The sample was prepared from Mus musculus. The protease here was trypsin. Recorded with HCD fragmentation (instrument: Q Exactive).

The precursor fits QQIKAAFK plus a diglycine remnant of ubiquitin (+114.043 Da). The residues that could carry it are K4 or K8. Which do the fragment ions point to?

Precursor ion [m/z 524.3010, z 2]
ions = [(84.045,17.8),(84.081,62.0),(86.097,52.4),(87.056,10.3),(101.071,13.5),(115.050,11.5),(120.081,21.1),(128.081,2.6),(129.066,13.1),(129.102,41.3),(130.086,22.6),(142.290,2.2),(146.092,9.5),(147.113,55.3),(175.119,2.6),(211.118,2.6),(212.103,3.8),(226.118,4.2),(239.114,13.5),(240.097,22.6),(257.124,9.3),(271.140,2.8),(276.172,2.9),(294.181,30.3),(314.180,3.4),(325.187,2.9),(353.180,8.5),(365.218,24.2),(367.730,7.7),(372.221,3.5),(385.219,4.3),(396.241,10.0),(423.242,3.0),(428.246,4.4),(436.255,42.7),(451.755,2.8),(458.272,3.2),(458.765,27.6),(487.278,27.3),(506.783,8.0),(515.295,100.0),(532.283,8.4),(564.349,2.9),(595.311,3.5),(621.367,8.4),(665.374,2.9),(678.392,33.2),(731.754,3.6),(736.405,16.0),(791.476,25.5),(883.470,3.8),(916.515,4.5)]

Assigned site K4: QQIK[GG]AAFK. The signal assigned to y1 at 147.113, y2 at 294.181 and y4 at 436.255 is compatible with K4 and not with K8.

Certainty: 99%
Peak identities: 147.113 (y1), 294.181 (y2), 365.218 (y3), 436.255 (y4), 678.392 (y5), 791.476 (y6), 396.241 (y6^2), 257.124 (b2), 129.102 (y1-H2O), 130.086 (y1-NH3), 276.172 (y2-H2O), 451.755 (y7-NH3^2), 239.114 (b2-H2O), 240.097 (b2-NH3), 353.180 (b3-NH3), 665.374 (b5-H2O), 736.405 (b6-H2O), 883.470 (b7-H2O), 101.071 (a1), 515.295 (parent-H2O^2), 314.180 (int(K[GG]A)), 385.219 (int(K[GG]AA)), 532.283 (int(K[GG]AAF)), 84.045 (imm. Q-NH3), 84.081 (imm. K-NH3), 86.097 (imm. L/I), 120.081 (imm. F)